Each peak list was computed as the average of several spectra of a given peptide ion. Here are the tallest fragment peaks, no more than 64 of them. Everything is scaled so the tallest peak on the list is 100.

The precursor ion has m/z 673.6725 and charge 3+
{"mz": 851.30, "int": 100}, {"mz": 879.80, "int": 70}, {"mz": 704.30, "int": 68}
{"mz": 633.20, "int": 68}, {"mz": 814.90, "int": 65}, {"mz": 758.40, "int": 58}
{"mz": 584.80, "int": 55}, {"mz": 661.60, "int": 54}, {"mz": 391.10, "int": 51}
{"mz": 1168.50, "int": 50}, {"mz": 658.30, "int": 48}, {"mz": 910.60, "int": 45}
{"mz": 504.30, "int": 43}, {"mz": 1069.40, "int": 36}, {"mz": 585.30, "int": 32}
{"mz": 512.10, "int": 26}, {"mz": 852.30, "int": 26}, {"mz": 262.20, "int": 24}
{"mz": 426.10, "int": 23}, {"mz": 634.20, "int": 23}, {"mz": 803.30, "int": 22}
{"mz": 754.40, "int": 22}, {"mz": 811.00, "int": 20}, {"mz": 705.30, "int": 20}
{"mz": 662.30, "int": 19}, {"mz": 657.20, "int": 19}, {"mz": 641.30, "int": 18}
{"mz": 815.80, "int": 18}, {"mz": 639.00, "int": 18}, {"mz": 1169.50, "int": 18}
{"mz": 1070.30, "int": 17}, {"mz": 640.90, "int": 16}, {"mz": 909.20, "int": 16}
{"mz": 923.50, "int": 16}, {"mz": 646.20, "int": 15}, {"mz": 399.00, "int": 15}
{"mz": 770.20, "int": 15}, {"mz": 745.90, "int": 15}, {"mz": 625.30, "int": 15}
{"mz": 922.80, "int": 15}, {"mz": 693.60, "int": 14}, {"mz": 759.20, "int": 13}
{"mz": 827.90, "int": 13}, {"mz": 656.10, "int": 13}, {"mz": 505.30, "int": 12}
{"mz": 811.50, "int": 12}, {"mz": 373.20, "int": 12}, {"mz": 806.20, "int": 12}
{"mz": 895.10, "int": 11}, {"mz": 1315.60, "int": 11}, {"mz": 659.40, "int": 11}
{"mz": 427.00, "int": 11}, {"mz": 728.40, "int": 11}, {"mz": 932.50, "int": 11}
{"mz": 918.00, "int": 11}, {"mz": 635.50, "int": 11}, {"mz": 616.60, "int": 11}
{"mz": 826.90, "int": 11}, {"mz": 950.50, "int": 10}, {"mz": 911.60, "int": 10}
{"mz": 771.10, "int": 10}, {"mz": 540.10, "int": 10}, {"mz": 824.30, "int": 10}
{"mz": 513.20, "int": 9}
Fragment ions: 262.20 [y2 +SR] | 391.10 [y3 +E] | 504.30 [y4 +L] | 633.20 [y5 +E] | 704.30 [y6 +A] | 851.30 [y7 +F] | 426.10 [y7^2] | 950.50 [y8 +V] | 625.30 [y11^2 +NGQ] | 754.40 [y13^2 +EE] | 811.00 [y14^2 +I] | 918.00 [y16^2 +DV] | 399.00 [b4] | 512.10 [b5 +I] | 641.30 [b6 +E] | 770.20 [b7 +E] | 1069.40 [b10 +NGQ] | 1168.50 [b11 +V] | 584.80 [b11^2] | 1315.60 [b12 +F] | 658.30 [b12^2] | 758.40 [b14^2 +AE] | 814.90 [b15^2 +L] | 879.80 [b16^2 +E] | 922.80 [b17^2 +S] | 505.30 [y4 13C] | 513.20 [b5 13C] | 634.20 [y5 13C] | 705.30 [y6 13C] | 852.30 [y7 13C] | 1070.30 [b10 13C] | 1169.50 [b11 13C]
Assignment: LADVIEENGQVFAELESR
Conf.: 99%
Mods: none
Elemental formula: C87H139N23O32
Theoretical neutral mass: 2017.9956 Da
Matched intensity: 67%
From protein: Gamma-aminobutyraldehyde dehydrogenase (patD, P77674)
Location: 70-87

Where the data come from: The sample comes from Escherichia coli. Method used for fragmentation: CID. The fragment scans are low resolution (about ±0.5 m/z).